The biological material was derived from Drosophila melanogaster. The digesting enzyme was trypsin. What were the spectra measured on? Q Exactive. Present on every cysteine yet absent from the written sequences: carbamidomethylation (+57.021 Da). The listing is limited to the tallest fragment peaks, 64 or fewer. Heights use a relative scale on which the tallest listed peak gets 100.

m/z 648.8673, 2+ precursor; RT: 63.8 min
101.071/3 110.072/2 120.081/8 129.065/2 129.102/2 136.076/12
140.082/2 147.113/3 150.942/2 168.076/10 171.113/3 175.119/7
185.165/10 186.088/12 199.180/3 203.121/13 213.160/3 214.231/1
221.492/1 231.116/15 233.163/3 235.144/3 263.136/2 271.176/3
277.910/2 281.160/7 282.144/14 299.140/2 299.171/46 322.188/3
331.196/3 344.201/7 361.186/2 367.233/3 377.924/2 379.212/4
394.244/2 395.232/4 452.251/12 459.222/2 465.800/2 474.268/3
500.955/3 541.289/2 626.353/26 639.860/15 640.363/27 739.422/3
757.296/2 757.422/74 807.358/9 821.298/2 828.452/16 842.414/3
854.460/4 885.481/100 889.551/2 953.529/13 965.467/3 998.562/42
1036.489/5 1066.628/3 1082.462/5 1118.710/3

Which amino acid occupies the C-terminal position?
Lysine (K).

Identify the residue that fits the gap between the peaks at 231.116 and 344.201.
Measured gap 113.085 versus residue mass 113.084: a match to leucine or isoleucine (L/I).

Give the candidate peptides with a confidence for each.
1) MVIVDLPPTPSK (99%)

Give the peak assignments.
129.10 -> y1-H2O; 147.11 -> y1; 203.12 -> a2; 231.12 -> b2; 331.20 -> y3; 344.20 -> b3; 626.35 -> y6; 639.86 -> precursor-H2O^2+; 640.36 -> precursor-NH3^2+; 739.42 -> y7; 854.46 -> y8; 953.53 -> y9; 1066.63 -> y10